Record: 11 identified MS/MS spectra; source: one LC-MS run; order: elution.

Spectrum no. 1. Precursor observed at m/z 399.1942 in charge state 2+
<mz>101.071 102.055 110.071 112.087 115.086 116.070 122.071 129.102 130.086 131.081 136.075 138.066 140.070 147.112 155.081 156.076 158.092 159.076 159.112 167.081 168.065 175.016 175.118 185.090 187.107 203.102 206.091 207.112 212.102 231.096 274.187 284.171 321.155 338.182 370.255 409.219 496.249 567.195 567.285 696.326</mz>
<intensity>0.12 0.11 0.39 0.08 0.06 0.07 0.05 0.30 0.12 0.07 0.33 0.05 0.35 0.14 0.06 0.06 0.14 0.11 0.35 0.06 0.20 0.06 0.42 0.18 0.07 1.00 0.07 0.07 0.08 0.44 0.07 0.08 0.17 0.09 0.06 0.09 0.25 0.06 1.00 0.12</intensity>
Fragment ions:
  175.118 y1 +R
  338.182 y2 +Y
  409.219 y3 +A
  496.249 y4 +S
  567.285 y5 +A
  696.326 y6 +E
  231.096 b2 +TE
  158.092 y1-17
  321.155 y2-17
  203.102 a2
  131.081 int. AS-28
  159.076 int. AS
  102.055 E immonium
  112.087 R-17 immonium
  136.075 Y immonium
Assignment: TEASAYR [0.99]
Elemental formula: C33H52N10O13 | Theoretical neutral mass: 796.3715 Da | Intensity explained: 58%

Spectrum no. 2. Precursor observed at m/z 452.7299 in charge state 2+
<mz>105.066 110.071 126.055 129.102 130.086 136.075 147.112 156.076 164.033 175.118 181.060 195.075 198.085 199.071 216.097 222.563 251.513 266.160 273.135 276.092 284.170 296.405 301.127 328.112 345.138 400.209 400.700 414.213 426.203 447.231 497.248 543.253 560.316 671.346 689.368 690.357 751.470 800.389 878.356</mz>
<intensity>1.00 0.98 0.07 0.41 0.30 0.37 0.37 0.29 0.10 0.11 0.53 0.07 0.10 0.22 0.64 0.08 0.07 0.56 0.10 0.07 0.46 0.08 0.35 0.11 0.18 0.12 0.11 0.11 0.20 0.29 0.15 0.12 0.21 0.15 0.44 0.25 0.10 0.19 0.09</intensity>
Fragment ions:
  147.112 y1 +K
  284.170 y2 +H
  447.231 y3 +Y
  560.316 y4 +I
  216.097 b2 +NT
  345.138 b3 +E
  129.102 y1-18
  130.086 y1-17
  266.160 y2-18
  671.346 y5-18
  198.085 b2-18
  199.071 b2-17
  328.112 b3-17
  273.135 int. YH-28
  301.127 int. YH
  414.213 int. IYH
  543.253 int. EIYH
  110.071 H immonium
  136.075 Y immonium
Assignment: NTEIYHK [0.99]
Elemental formula: C40H61N11O13 | Theoretical neutral mass: 903.4450 Da | Intensity explained: 59%

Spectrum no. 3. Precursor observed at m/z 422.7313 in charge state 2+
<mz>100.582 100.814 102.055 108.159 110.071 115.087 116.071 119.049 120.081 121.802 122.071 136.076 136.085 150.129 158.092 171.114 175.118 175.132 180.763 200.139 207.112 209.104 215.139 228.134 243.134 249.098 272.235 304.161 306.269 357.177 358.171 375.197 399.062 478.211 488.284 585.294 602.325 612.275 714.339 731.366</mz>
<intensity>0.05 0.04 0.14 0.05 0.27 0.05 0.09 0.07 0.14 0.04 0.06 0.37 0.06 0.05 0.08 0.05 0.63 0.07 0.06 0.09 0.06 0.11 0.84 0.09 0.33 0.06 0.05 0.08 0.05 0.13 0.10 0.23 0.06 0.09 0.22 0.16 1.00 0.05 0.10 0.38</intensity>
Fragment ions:
  175.118 y1 +R
  304.161 y2 +E
  375.197 y3 +A
  488.284 y4 +L
  602.325 y5 +N
  731.366 y6 +E
  243.134 b2 +LE
  357.177 b3 +N
  158.092 y1-17
  358.171 y3-17
  585.294 y5-17
  714.339 y6-17
  215.139 a2
  200.139 int. NL-28
  228.134 int. NL
  102.055 E immonium
Assignment: LENLAER [0.90]; alternatively IENLAER [0.05]
The I/L forms fit the peaks equally well.
Elemental formula: C35H61N11O13 | Theoretical neutral mass: 843.4450 Da | Intensity explained: 69%

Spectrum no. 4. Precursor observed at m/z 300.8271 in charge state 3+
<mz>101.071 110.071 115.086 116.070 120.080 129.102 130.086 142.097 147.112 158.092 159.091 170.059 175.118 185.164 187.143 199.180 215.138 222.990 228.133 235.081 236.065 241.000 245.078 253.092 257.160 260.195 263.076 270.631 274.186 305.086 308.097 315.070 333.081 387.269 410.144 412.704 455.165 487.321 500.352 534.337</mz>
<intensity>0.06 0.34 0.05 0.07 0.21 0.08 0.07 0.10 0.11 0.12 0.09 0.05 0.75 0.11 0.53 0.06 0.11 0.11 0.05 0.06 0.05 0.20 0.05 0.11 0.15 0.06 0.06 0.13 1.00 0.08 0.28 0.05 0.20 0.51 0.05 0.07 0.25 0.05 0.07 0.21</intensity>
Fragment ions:
  175.118 y1 +R
  274.186 y2 +V
  387.269 y3 +I
  534.337 y4 +F
  158.092 y1-17
  257.160 y2-17
  253.092 int. DH
  110.071 H immonium
  120.080 F immonium
Assignment: NDHFIVR [0.98]
Elemental formula: C40H61N13O11 | Theoretical neutral mass: 899.4613 Da | Intensity explained: 50%

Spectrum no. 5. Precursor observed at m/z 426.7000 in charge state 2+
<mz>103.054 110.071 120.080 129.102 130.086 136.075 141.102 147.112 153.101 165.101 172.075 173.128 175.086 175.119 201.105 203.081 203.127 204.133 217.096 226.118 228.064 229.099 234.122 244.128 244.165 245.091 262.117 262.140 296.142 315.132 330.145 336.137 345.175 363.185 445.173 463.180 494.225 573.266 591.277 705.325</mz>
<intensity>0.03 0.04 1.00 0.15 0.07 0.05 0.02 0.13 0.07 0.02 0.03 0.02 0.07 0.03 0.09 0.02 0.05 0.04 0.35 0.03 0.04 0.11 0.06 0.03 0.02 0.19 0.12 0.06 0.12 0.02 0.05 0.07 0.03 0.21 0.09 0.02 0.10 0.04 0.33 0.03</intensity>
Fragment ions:
  147.112 y1 +K
  262.140 y2 +D
  363.185 y3 +T
  494.225 y4 +M
  591.277 y5 +P
  296.142 y5^2
  705.325 y6 +N
  262.117 b2 +FN
  129.102 y1-18
  130.086 y1-17
  244.128 y2-18
  345.175 y3-18
  573.266 y5-18
  245.091 b2-17
  234.122 a2
  201.105 int. PM-28
  229.099 int. PM
  330.145 int. PMT
  445.173 int. PMTD
  120.080 F immonium
Assignment: FNPMTDK [0.99]
Elemental formula: C37H57N9O12S | Theoretical neutral mass: 851.3847 Da | Intensity explained: 75%

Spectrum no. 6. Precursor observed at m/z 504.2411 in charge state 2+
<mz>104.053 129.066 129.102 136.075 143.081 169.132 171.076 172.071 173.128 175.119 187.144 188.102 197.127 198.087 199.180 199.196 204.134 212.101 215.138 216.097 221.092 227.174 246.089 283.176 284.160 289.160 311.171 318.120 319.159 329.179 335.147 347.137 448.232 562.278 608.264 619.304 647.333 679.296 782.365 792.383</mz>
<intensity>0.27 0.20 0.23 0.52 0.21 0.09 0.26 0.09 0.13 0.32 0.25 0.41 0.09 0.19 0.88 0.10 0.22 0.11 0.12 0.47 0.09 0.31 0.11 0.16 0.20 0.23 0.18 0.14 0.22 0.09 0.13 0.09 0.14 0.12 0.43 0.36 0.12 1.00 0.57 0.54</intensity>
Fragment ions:
  175.119 y1 +R
  335.147 y2 +C(cam)
  448.232 y3 +L
  608.264 y4 +C(cam)
  679.296 y5 +A
  792.383 y6 +L
  216.097 b2 +NT
  329.179 b3 +L
  318.120 y2-17
  198.087 b2-18
  311.171 b3-18
  188.102 a2
Assignment: NTLAC(cam)LC(cam)R [0.99]
Elemental formula: C39H70N14O13S2 | Theoretical neutral mass: 1006.4688 Da | Intensity explained: 39%

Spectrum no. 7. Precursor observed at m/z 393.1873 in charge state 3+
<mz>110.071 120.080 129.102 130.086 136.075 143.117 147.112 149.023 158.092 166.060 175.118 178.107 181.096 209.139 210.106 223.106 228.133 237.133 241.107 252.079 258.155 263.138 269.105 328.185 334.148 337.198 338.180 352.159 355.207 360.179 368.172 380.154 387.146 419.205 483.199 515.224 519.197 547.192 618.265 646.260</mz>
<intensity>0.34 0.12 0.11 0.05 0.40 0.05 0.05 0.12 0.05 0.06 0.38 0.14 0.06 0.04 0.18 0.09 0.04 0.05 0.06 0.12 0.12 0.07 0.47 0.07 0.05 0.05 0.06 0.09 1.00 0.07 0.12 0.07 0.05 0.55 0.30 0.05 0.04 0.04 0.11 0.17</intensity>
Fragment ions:
  175.118 y1 +R
  419.205 y3 +PM(ox)
  210.106 y3^2
  269.105 b2 +MH
  368.172 b3 +V
  483.199 b4 +D
  646.260 b5 +Y
  158.092 y1-17
  258.155 y2-64
  355.207 y3-64
  178.107 y3-64^2
  241.107 a2
  618.265 a5
  209.139 int. HV-28
  237.133 int. HV
  352.159 int. HVD
  515.224 int. HVDY
  110.071 H immonium
  136.075 Y immonium
Assignment: MHVDYIPM(ox)R [0.99]
Elemental formula: C51H80N14O14S2 | Theoretical neutral mass: 1176.5420 Da | Intensity explained: 76%

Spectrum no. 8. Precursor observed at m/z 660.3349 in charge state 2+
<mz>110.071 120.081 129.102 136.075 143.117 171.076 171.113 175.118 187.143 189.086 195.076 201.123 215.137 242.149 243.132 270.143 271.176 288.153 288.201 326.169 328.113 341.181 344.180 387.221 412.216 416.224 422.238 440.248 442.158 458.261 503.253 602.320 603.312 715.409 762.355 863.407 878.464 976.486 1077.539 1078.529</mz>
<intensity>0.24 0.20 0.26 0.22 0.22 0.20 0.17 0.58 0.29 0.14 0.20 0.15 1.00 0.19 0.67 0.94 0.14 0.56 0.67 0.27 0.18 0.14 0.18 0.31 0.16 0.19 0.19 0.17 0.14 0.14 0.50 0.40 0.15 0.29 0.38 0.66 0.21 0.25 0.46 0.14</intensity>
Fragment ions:
  175.118 y1 +R
  288.201 y2 +L
  762.355 y6
  863.407 y7 +T
  976.486 y8 +I
  1077.539 y9 +T
  243.132 b2 +IE
  344.180 b3 +T
  271.176 y2-17
  326.169 b3-18
  215.137 a2
  171.076 int. TS-18
  189.086 int. TS
Assignment: IETITSEEELR [0.99]
Elemental formula: C55H94N14O23 | Theoretical neutral mass: 1318.6616 Da | Intensity explained: 45%

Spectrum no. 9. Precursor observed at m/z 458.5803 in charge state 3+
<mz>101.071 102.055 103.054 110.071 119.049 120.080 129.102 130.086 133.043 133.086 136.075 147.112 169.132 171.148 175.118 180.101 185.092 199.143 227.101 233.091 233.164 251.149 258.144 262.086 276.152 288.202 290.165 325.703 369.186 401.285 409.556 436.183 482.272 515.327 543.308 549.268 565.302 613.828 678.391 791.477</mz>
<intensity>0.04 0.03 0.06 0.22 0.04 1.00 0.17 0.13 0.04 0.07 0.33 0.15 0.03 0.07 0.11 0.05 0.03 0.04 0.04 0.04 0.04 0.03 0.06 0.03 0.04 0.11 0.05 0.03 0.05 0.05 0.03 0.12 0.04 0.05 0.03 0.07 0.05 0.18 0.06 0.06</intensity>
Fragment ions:
  147.112 y1 +K
  276.152 y2 +E
  436.183 y3 +C(cam)
  549.268 y4 +I
  565.302 y9^2
  613.828 y10^2 +P
  409.556 y10^3
  129.102 y1-18
  130.086 y1-17
  258.144 y2-18
  369.186 int. PDR
  482.272 int. PDRI
  678.391 int. PDRIPV
  102.055 E immonium
  120.080 F immonium
  133.043 C(cam) immonium
Assignment: FPDRIPVIC(cam)EK [0.99]
Elemental formula: C62H100N16O17S | Theoretical neutral mass: 1372.7173 Da | Intensity explained: 58%

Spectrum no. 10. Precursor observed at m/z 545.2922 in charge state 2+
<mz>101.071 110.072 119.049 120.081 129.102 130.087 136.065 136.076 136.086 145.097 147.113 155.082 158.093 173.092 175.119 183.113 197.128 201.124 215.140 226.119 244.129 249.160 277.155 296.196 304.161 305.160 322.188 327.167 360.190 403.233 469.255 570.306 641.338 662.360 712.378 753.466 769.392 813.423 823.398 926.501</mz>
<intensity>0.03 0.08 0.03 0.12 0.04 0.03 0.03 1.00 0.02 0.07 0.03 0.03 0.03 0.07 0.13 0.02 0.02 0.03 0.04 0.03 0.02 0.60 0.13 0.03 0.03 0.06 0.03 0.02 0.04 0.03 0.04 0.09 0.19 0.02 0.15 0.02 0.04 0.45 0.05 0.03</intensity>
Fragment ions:
  175.119 y1 +R
  322.188 y2 +F
  469.255 y3 +F
  570.306 y4 +T
  641.338 y5 +A
  712.378 y6 +A
  813.423 y7 +T
  926.501 y8 +L
  277.155 b2 +YL
  158.093 y1-17
  305.160 y2-17
  360.190 b3-18
  249.160 a2
  145.097 int. TA-28
  155.082 int. TA-18
  173.092 int. TA
  197.128 int. LT-18
  215.140 int. LT
  226.119 int. TAA-18
  244.129 int. TAA
  120.081 F immonium
  136.076 Y immonium
Assignment: YLTAATFFR [0.99]
Elemental formula: C53H76N12O13 | Theoretical neutral mass: 1088.5655 Da | Intensity explained: 85%

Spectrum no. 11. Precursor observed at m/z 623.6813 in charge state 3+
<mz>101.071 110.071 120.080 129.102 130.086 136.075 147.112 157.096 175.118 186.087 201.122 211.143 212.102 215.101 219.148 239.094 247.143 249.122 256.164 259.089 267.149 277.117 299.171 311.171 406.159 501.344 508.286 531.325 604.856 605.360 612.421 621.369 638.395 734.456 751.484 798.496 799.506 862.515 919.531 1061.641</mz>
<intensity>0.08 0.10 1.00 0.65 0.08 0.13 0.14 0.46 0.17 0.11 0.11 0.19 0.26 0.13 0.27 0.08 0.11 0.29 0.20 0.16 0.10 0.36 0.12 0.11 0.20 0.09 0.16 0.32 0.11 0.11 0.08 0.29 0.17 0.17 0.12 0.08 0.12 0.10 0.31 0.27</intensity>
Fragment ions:
  147.112 y1 +K
  638.395 y5
  751.484 y6 +L
  1061.641 y9 +PNV
  531.325 y9^2
  604.856 y10^2 +F
  157.096 b2 +GV
  256.164 b3 +V
  130.086 y1-17
  621.369 y5-17
  734.456 y6-17
  129.102 a2
  212.102 int. PN
  219.148 int. VF-28
  247.143 int. VF
  249.122 int. FE-28
  259.089 int. EE
  277.117 int. FE
  311.171 int. PNV
  406.159 int. FEE
  101.071 Q immonium
  110.071 H immonium
  120.080 F immonium
  605.360 y10^2 iso1
Assignment: GVVFEEFPNVLHLQLK [0.99]
Elemental formula: C89H137N21O23 | Theoretical neutral mass: 1868.0196 Da | Intensity explained: 74%

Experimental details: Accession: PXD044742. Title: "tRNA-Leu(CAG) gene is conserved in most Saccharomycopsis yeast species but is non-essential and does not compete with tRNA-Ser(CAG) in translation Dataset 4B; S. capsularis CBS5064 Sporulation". The biological source of the sample is Saccharomycopsis capsularis. Sample conditions: strain: CBS 5064; material: cells; treatment: sporulation conditions; medium: YM agar; time: 24 days at 25 °C. Protease for the digest: trypsin. Mass spectrometer: Q Exactive. Fragmentation method: HCD.